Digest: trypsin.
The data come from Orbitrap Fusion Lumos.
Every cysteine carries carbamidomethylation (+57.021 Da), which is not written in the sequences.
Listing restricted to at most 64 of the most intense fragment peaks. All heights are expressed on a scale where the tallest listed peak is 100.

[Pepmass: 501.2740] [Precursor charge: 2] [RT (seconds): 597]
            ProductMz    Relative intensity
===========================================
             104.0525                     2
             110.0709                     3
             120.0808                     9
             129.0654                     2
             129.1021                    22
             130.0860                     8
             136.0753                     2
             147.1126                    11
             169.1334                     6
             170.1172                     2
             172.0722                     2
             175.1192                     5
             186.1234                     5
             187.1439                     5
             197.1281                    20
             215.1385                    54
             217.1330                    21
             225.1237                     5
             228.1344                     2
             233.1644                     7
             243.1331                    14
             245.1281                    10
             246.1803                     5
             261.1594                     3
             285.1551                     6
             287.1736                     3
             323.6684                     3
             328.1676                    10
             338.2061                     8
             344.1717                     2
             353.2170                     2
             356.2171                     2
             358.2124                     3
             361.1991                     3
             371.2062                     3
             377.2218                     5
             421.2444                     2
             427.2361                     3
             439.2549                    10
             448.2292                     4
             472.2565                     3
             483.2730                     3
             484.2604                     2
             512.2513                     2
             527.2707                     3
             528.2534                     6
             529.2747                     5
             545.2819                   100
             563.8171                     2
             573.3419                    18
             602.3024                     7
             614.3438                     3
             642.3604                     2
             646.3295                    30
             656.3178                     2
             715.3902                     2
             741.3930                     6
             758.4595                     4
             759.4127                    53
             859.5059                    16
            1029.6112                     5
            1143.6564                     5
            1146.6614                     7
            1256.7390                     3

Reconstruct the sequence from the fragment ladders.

The precursor sits at m/z 501.2740 with charge 2+, so the neutral mass is 1000.533 Da.

y ladder from the C-terminus, baseline water + proton = 19.018:
y1 175.1192: +156.1014 = R
y2 361.1991: +186.0799 = W
y3 448.2292: +87.0301 = S
y4 545.2819: +97.0527 = P
y5 646.3295: +101.0476 = T
y6 759.4127: +113.0832 = L/I
From: last y ion; to: whole peptide (MH+); difference: 242.13 = a gap that fits E + L/I, or K + N (order open)

b series, reading in from the N-terminus, initial value a proton (1.007):
b2 243.1331: +242.1258 = a gap that fits E + L/I, or K + N (order open)
b3 356.2171: +113.0840 = L/I

Combined: (242.1258 Da)LTPSWR. These steps give only the mass of each gap. I and L are not distinguished.

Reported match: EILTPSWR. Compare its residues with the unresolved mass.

242.1258 = EI (calculated 242.127)
Peptide mass: 1000.534 Da (calculated).

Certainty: secure
Assignments: 175.12 y1, 361.20 y2, 448.23 y3, 545.28 y4, 646.33 y5, 323.67 y5++, 759.41 y6, 243.13 b2, 356.22 b3, 344.17 y2-NH3, 527.27 y4-H2O, 528.25 y4-NH3, 371.21 y6-H2O++, 225.12 b2-H2O, 338.21 b3-H2O, 439.25 b4-H2O, 215.14 a2